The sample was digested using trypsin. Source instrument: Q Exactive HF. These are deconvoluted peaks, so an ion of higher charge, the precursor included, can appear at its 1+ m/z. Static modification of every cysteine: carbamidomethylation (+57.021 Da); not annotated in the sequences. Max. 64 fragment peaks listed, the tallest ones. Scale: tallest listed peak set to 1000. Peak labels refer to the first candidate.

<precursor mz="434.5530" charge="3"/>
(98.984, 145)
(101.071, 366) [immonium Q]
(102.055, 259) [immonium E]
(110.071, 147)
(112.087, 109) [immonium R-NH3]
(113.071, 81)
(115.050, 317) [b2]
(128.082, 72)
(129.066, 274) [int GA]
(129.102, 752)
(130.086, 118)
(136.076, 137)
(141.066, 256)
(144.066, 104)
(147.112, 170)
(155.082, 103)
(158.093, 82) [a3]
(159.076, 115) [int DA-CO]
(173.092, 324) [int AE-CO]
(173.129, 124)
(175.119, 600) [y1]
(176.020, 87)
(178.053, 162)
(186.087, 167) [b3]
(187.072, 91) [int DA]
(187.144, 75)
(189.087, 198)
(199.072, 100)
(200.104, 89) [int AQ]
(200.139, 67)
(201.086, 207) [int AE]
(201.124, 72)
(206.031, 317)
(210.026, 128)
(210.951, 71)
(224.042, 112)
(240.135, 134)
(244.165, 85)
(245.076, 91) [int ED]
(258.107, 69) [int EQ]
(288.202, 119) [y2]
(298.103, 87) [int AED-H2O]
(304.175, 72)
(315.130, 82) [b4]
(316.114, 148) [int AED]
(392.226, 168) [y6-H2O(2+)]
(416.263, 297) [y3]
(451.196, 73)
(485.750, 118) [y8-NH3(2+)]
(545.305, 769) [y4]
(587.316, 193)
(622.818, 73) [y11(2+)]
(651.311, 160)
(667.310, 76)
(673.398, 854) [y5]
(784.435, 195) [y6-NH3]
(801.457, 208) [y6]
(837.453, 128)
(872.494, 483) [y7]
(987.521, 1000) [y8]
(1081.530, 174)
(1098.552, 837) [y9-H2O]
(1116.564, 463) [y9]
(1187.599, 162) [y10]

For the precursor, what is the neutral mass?
1300.637 Da; that is (m/z − 1.00728) times 3.

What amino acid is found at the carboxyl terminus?
Arginine (R)

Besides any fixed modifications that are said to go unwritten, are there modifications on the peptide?
The answer is no.

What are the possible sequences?
1. GGAEDAQKEQIR (confidence 99%)

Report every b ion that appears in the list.
b2, b3 and b4.

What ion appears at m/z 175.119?
m/z 175.119 is due to y1, that is, the last residue (R), charge 1+.

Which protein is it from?
FACT complex subunit SPT16 (SPT16, P32558, Saccharomyces cerevisiae), residues 486 to 497.